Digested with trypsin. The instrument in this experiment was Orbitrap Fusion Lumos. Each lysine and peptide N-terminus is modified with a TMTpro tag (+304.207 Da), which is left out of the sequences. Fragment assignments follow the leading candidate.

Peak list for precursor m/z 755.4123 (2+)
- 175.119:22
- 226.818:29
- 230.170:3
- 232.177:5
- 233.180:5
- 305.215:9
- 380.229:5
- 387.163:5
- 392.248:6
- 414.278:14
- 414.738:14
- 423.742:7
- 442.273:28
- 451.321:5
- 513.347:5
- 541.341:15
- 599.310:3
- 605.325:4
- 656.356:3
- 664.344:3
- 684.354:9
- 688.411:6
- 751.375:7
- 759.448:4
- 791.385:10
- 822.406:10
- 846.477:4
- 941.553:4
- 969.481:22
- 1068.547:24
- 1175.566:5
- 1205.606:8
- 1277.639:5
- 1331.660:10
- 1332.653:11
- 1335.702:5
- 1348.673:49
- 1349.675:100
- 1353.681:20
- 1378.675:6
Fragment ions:
ion	m/z
b1+	442.273
y9+	1068.547
y8+	969.481
y1+	175.119
b2+	541.341
b5-H2O++	414.738
a1+	414.278
y7+	822.406
intact tag	305.215
y6+	751.375
b5++	423.742
b3+	688.411
b9+	1335.702
a2+	513.347
y3-NH3+	387.163
b4+	759.448
b6-H2O+	941.553
b5+	846.477
y5+	664.344
Peptide call: HVFASLFNDR [99%]
PTMs: only the fixed ones
Calculated mass: 1508.8061 Da
Error: +2.6 ppm
Bond coverage: 6 of 9
Precursor neutral mass: 1508.810 Da